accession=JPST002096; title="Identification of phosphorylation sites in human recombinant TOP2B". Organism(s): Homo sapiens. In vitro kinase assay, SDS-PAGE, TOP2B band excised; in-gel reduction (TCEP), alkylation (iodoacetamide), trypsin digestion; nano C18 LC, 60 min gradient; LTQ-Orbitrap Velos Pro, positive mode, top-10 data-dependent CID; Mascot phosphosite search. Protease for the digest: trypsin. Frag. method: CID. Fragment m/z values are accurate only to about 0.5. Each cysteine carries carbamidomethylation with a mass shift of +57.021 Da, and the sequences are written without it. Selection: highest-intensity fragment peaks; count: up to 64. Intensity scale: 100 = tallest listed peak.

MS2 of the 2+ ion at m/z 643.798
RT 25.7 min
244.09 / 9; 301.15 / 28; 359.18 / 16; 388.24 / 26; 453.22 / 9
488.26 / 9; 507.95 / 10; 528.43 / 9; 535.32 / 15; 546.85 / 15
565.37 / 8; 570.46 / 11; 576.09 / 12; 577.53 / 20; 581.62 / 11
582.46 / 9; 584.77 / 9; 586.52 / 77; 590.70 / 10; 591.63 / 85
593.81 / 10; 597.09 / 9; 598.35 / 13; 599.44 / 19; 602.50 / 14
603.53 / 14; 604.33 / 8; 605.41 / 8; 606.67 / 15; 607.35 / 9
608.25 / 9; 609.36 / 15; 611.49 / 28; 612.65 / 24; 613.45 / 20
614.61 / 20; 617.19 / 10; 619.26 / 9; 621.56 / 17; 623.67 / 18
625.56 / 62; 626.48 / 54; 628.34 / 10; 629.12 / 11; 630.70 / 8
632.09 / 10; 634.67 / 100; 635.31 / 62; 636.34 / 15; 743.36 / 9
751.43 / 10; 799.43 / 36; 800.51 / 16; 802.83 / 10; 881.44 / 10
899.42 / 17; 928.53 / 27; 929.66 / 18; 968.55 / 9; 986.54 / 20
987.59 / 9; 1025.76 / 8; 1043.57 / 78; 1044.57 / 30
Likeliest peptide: DKDEYTFSPGK
Confidence: high
Elemental formula: C57H83N13O21; Matched intensity: 42%; Protein match: DNA topoisomerase 2-beta (TOP2B, Q02880); Position in protein: 1417-1427; Termini: one end was not made by the enzyme; Order not fixed by the main ion series: P9-K11
Explained peaks: 301.15 (y3 +PGK); 388.24 (y4 +S); 535.32 (y5 +F); 636.34 (y6 +T); 799.43 (y7 +Y); 928.53 (y8 +E); 1043.57 (y9 +D); 586.52 (y10(2+) +K); 244.09 (b2 +DK); 359.18 (b3 +D); 488.26 (b4 +E); 899.42 (b7 +YTF); 986.54 (b8 +S); 881.44 (b7-H2O); 634.67 (precursor-H2O(2+)); 800.51 (y7+i); 929.66 (y8+i); 987.59 (b8+i); 1044.57 (y9+i)